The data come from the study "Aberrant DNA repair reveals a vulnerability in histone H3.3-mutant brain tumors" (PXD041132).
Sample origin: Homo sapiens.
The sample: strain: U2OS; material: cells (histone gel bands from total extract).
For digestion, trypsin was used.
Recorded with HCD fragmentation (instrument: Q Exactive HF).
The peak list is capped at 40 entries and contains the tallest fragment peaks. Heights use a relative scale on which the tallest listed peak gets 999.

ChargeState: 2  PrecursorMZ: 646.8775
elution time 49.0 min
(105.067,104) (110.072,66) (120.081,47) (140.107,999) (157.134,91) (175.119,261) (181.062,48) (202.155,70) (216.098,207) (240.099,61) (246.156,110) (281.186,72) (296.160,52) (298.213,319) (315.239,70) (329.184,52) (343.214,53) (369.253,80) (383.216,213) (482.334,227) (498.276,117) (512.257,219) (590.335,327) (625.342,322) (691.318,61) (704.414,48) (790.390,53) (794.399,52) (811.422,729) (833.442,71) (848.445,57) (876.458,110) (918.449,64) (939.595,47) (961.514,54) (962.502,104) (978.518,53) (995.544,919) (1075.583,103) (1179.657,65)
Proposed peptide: IK[Propionyl]K[Propionyl]WLEHAR (0.90)
Chemical formula: C61H97N17O14; Theoretical neutral mass: 1291.7401 Da; Precursor error: +0.3 ppm; Share of listed intensity explained: 60%; Bond coverage: 8 of 8; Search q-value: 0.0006; Measured neutral mass: 1291.740 Da; Order not fixed by the main ion series: none
Peak assignments:
  995.544 y7
  811.422 y6
  590.335 y8(2+)
  625.342 y5
  298.213 b2
  175.119 y1
  482.334 b3
  512.257 y4
  383.216 y3
  498.276 y7(2+)
  246.156 y2
  281.186 b2-NH3
  110.072 immonium H
  1179.657 y8
  978.518 y7-NH3
  794.399 y6-NH3